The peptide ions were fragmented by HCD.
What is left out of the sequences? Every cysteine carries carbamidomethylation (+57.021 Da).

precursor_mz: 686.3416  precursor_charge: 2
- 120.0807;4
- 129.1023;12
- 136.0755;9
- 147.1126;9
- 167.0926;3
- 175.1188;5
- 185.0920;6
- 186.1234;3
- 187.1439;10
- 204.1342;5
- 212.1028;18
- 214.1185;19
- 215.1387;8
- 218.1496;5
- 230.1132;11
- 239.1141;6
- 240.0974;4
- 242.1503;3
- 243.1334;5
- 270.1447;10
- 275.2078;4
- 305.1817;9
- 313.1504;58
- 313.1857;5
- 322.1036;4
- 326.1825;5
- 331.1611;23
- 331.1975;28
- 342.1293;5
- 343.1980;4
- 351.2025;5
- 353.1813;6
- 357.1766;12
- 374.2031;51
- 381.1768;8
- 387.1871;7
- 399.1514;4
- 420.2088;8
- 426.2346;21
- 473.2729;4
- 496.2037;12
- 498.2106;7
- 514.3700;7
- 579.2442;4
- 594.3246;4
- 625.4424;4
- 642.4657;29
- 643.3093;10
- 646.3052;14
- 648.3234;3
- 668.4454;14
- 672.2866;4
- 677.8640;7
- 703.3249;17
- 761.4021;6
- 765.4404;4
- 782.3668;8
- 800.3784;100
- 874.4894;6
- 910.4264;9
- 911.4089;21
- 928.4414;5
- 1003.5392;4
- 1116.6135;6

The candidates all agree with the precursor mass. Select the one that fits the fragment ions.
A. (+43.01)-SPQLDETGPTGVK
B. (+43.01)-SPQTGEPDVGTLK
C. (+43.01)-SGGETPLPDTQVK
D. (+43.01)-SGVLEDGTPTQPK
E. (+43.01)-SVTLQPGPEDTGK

Pick E, (+43.01)-SVTLQPGPEDTGK. Ion types: b and y; matched: 1 for A, 1 for B, 2 for C, 2 for D and 10 for E.

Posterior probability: 0.99
Peaks accounted for: y1+ at 147.1126, y2+ at 204.1342, y3+ at 305.1817, y4+ at 420.2088, y6+ at 646.3052, y7+ at 703.3249, y8+ at 800.3784, y9+ at 928.4414, b2+ at 230.1132, b3+ at 331.1611, y1-H2O+ at 129.1023, y2-H2O+ at 186.1234, y8-H2O+ at 782.3668, y9-H2O+ at 910.4264, y9-NH3+ at 911.4089, b2-H2O+ at 212.1028, b3-H2O+ at 313.1504, b4-H2O+ at 426.2346, int. TL-CO at 187.1439, int. TL at 215.1387, int. LQ at 242.1503, int. PED at 342.1293, int. TLQ at 343.1980, int. PGPE at 381.1768, int. GPED at 399.1514, int. PGPED at 496.2037